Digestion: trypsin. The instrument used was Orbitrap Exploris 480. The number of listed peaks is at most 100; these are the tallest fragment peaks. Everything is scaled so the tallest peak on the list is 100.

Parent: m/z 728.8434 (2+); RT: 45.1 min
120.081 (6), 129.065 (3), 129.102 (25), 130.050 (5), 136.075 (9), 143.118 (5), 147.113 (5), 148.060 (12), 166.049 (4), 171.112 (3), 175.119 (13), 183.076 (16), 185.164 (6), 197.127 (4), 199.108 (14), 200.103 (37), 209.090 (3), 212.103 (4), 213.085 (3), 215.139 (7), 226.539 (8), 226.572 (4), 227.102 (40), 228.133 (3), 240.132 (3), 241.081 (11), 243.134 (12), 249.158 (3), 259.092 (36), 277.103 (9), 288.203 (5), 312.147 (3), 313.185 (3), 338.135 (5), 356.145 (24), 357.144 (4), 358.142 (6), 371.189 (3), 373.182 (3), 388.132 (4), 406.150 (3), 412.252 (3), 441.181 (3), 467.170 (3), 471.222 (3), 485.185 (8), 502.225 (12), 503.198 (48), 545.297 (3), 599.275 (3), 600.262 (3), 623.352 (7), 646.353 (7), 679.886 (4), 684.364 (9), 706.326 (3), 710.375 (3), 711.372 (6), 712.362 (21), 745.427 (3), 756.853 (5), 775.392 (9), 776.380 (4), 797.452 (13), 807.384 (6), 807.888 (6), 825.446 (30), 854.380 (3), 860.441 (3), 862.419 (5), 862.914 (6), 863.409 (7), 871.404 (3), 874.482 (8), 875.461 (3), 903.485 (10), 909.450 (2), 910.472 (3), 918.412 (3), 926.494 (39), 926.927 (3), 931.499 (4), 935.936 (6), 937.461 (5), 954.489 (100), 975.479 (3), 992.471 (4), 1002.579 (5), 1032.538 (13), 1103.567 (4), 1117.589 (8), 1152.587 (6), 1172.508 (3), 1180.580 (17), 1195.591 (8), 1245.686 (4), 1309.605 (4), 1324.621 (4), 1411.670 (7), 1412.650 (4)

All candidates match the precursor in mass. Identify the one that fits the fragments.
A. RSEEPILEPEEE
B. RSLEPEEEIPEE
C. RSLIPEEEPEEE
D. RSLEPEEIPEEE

Answer: A

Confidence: 0.99
Annotation: y1-18 = 130.050; y1 = 148.060; y2-18 = 259.092; y2 = 277.103; EEP-18 internal = 338.135; EEP internal = 356.145; b3 = 373.182; y3-18 = 388.132; y3 = 406.150; y4-18 = 485.185; b4 = 502.225; y4 = 503.198; b5 = 599.275; a6 = 684.364; b6 = 712.362; a7 = 797.452; b7 = 825.446; a8 = 926.494; b8-17 = 937.461; b8 = 954.489; a10 = 1152.587; b10 = 1180.580